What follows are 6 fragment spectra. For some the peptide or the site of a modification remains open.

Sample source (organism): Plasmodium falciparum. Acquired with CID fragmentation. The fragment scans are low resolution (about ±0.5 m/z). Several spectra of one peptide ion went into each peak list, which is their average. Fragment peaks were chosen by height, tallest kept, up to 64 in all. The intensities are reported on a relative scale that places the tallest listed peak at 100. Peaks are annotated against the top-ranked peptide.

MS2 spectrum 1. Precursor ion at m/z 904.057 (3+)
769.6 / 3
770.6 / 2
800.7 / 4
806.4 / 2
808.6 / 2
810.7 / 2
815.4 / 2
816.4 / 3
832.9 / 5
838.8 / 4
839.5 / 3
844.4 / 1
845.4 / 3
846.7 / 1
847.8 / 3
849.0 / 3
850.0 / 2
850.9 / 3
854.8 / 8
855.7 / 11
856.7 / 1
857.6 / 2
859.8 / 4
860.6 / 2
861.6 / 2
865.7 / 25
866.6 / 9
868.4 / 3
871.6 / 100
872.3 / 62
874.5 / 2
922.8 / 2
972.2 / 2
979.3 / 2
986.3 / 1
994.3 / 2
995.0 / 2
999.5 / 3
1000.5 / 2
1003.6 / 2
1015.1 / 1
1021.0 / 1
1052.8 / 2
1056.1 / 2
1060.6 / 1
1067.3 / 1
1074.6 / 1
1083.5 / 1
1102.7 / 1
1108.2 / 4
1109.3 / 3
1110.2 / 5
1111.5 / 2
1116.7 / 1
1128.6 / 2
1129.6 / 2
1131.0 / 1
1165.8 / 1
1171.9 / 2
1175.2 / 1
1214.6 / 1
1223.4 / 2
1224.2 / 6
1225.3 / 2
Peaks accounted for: {"769.6": "y7", "999.5": "y9 +DD", "1108.2": "y19(2+)", "855.7": "b22(3+) or b7", "1000.5": "y9+i"}
Ranking:
1. RDGS[+79.9663]VEMNNEIEKEDDTYLGSTK | 40%
2. RDGSVEMNNEIEKEDDTYLGS[+79.9663]TK | 25%
3. RDGSVEMNNEIEKEDDTYLGST[+79.9663]K | 15%
4. RDGSVEMNNEIEKEDDT[+79.9663]YLGSTK | 10%
The fragments leave the site open.

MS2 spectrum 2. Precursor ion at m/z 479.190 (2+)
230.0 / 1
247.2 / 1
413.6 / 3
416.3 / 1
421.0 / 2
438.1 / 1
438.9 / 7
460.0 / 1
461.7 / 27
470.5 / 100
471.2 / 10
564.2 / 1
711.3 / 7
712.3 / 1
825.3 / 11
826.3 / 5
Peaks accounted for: {"247.2": "y2 +NN", "564.2": "b5", "711.3": "b6 +M[+15.9949]", "825.3": "b7 +N", "413.6": "b7(2+)", "470.5": "prec-H2O(2+)", "712.3": "b6+i", "826.3": "b7+i"}
Ranking:
1. Q[-17.0265]IHSDM[+15.9949]NN | 90%

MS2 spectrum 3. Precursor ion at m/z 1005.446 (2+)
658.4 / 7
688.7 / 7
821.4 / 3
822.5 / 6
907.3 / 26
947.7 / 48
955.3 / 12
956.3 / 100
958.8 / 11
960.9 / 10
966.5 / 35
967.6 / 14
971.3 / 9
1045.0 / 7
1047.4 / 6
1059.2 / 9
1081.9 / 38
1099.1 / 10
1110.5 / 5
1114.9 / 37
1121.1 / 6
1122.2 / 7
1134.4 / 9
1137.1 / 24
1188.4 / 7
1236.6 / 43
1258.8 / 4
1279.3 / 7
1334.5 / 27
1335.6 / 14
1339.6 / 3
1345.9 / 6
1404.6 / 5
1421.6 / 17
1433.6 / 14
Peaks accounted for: {"1334.5": "y11", "1433.6": "y12 +V", "1421.6": "b12", "1236.6": "y11-H3PO4", "658.4": "b6-H2O", "821.4": "b7-H2O", "1110.5": "b10-H3PO4", "1404.6": "b12-NH3", "956.3": "prec-H3PO4(2+)"}
Ranking:
1. NSFDLVYS[+79.9663]DSNVNTINK | 45%
2. NSFDLVYSDS[+79.9663]NVNTINK | 40%
The fragments leave the site open.

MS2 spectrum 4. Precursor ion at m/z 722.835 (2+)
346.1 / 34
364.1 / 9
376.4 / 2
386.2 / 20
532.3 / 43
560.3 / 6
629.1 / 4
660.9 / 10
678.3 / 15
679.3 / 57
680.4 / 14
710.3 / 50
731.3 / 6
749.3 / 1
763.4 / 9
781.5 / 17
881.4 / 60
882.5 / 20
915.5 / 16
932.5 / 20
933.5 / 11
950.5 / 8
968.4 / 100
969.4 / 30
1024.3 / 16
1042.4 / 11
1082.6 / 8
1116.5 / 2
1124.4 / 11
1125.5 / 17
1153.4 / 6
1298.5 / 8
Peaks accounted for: {"532.3": "y4", "679.3": "y5 +F", "881.4": "y7 +TT", "968.4": "y8 +S", "364.1": "b3 +ESM[+15.9949]", "1042.4": "b9", "1298.5": "b11 +QQ", "386.2": "y3-NH3", "763.4": "y6-NH3", "950.5": "y8-H2O", "346.1": "b3-H2O", "749.3": "b7-NH3", "1024.3": "b9-H2O", "1153.4": "b10-NH3", "680.4": "y5+i", "882.5": "y7+i", "969.4": "y8+i"}
Ranking:
1. ESM[+15.9949]ISTTFEQQK | 99%

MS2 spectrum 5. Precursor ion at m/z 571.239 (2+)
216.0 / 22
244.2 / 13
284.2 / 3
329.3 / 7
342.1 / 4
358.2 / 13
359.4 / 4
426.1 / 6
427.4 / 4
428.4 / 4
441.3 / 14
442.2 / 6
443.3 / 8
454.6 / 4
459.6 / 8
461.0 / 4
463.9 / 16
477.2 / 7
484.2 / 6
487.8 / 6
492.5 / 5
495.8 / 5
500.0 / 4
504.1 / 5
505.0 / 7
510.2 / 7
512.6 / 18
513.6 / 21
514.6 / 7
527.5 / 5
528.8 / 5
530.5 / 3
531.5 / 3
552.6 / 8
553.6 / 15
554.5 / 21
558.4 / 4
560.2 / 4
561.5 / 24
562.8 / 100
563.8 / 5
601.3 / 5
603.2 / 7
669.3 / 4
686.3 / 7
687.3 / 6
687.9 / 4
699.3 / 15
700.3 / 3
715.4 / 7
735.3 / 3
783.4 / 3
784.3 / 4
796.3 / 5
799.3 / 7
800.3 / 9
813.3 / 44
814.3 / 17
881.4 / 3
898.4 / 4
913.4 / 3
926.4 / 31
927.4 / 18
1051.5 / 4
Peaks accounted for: {"244.2": "y2 +PK", "358.2": "y3 +N", "699.3": "y5 +C[+57.0215]T[+79.9663]", "813.3": "y6 +N", "926.4": "y7 +I", "463.9": "y7(2+)", "216.0": "b2 +TN", "329.3": "b3 +I", "443.3": "b4 +N", "603.2": "b5 +C[+57.0215]", "784.3": "b6 +T[+79.9663]", "898.4": "b7 +N", "441.3": "y4-H3PO4", "601.3": "y5-H3PO4", "715.4": "y6-H3PO4", "796.3": "y6-NH3", "686.3": "b6-H3PO4", "800.3": "b7-H3PO4", "881.4": "b7-NH3", "359.4": "y3+i", "700.3": "y5+i", "814.3": "y6+i", "927.4": "y7+i"}
Ranking:
1. TNINC[+57.0215]T[+79.9663]NPK | 99%

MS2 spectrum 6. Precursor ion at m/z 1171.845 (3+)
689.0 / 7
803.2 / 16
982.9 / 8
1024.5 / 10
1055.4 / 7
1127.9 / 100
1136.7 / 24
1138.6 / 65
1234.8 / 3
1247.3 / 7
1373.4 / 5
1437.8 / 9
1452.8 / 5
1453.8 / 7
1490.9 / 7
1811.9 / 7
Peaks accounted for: {"1024.5": "y8", "1138.6": "y9 +N", "1452.8": "y12 +SNI", "1811.9": "y15 +MNN", "1234.8": "y10-NH3", "1055.4": "y18-H3PO4(2+)", "1247.3": "y21-H3PO4(2+)", "1127.9": "y28-H2O(3+)", "689.0": "b12-H3PO4(2+)", "803.2": "b14-H3PO4(2+)", "982.9": "b17-H3PO4(2+)"}
Ranking:
1. NSNVEEHLRNNS[+79.9663]IDMNNSNINNYTNQQTR | 40%
2. NS[+79.9663]NVEEHLRNNSIDMNNSNINNYTNQQTR | 40%
3. NSNVEEHLRNNSIDMNNS[+79.9663]NINNYTNQQTR | 5%
The fragments leave the site open.